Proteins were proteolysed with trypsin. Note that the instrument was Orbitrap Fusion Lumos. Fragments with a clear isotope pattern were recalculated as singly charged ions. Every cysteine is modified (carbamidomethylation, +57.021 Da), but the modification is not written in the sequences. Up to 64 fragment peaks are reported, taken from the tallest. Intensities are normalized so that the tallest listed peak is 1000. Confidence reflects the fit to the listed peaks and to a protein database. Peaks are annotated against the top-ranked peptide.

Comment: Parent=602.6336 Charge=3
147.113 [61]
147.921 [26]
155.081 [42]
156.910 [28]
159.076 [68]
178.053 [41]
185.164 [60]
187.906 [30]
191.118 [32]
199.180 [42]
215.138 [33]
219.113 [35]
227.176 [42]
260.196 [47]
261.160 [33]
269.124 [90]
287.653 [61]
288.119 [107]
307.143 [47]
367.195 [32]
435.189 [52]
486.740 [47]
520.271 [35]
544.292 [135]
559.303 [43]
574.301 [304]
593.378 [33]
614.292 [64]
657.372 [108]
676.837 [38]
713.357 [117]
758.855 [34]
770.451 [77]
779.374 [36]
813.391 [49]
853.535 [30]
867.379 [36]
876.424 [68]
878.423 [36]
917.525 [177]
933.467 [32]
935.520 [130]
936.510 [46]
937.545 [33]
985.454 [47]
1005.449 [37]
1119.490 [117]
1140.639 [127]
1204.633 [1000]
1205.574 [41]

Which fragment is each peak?
y1 +K (147.113), y2 +C (307.143), y5 +PGL (574.301), y5++ (287.653), b5 (614.292), b6 +V (713.357), b7 +Y (876.424), b8 +E (1005.449), b9 +N (1119.490)

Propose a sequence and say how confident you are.
RQAEEVYENIPGLCK
Certainty: confident

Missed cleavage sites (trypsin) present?
1 altogether: after R1.